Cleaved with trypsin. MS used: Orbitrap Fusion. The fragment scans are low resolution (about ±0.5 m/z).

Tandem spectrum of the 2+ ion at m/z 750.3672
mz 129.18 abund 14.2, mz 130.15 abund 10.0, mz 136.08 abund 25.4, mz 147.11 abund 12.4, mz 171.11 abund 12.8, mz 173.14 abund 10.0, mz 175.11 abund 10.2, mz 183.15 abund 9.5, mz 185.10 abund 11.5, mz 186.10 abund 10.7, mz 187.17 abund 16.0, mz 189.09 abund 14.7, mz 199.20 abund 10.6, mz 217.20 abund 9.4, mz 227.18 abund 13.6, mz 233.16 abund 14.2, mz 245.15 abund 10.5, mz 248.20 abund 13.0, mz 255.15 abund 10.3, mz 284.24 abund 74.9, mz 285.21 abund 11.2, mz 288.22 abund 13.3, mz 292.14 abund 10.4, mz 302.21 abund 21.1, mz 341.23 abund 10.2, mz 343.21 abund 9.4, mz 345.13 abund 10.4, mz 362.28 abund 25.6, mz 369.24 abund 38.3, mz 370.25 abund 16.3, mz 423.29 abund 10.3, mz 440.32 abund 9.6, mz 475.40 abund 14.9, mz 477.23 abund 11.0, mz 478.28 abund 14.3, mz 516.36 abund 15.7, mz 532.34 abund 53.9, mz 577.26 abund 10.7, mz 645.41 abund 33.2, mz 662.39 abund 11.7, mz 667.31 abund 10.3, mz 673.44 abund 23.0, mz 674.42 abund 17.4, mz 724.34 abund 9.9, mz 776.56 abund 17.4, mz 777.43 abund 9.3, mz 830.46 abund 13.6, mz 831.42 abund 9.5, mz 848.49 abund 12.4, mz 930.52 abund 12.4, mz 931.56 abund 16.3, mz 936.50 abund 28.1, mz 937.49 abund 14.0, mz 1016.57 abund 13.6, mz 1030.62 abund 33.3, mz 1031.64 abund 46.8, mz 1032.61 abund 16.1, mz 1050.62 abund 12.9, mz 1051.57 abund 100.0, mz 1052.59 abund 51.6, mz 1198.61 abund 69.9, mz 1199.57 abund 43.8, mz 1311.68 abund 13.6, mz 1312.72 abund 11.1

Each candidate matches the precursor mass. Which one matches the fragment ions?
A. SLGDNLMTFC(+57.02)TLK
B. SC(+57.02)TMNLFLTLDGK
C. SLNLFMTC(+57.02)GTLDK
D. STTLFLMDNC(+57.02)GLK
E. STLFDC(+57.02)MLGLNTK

E, i.e. STLFDC(+57.02)MLGLNTK.

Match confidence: 99%
Labelled peaks: y1-H2O = 129.18, y1 = 147.11, b2-H2O = 171.11, b2 = 189.09, y2 = 248.20, b3-H2O = 284.24, b3 = 302.21, y3 = 362.28, y4 = 475.40, y5 = 532.34, y6 = 645.41, b6 = 724.34, y7 = 776.56, y7 isotope = 777.43, y8 = 936.50, y8 isotope = 937.49, y9 = 1051.57, y9 isotope = 1052.59, y10 = 1198.61, y10 isotope = 1199.57, y11 = 1311.68, y11 isotope = 1312.72